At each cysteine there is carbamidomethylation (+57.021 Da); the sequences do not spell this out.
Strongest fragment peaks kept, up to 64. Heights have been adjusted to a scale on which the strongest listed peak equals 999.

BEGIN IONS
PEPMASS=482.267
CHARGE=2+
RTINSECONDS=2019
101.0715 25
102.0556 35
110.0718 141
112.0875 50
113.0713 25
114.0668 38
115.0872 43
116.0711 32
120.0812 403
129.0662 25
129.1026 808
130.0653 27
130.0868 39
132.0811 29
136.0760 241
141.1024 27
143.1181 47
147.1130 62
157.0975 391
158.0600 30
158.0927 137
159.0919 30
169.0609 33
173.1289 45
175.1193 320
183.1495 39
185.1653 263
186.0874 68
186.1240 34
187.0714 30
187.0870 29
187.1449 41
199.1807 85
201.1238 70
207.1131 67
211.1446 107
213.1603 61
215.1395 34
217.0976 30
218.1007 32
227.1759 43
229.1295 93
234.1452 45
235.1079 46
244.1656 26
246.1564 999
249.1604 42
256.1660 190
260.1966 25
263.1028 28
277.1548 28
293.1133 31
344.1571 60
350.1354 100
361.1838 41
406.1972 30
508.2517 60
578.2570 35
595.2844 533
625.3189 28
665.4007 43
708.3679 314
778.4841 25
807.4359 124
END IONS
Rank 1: GVVISFDAR
Posterior probability: 99%
Molecular formula: C43H70N12O13
Bonds covered: 7 of 8
Precursor neutral mass: 962.519 Da
Residues whose order the peaks leave open: G1-V2
Marked peaks: y1 = 175.1193, y2 = 246.1564, y3 = 361.1838, y4 = 508.2517, y5 = 595.2844, y6 = 708.3679, y7 = 807.4359, b2 = 157.0975, b3 = 256.1660, y1-NH3 = 158.0927, y2-NH3 = 229.1295, y3-NH3 = 344.1571, y5-NH3 = 578.2570, a2 = 129.1026, int(IS-CO) = 173.1289, int(VI-CO) = 185.1653, int(DA) = 187.0714, int(IS) = 201.1238, int(SF-CO) = 207.1131, int(VI) = 213.1603, int(SF-H2O) = 217.0976, int(SF) = 235.1079, int(FD) = 263.1028, int(SFD) = 350.1354, imm. R-NH3 = 112.0875, imm. F = 120.0812

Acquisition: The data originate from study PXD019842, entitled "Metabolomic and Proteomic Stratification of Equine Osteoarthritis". The sample material stems from Equus caballus. Recorded for this sample: material: synovial fluid; extract: native (no depletion). Digestion was done with trypsin. Spectrometer: Q Exactive.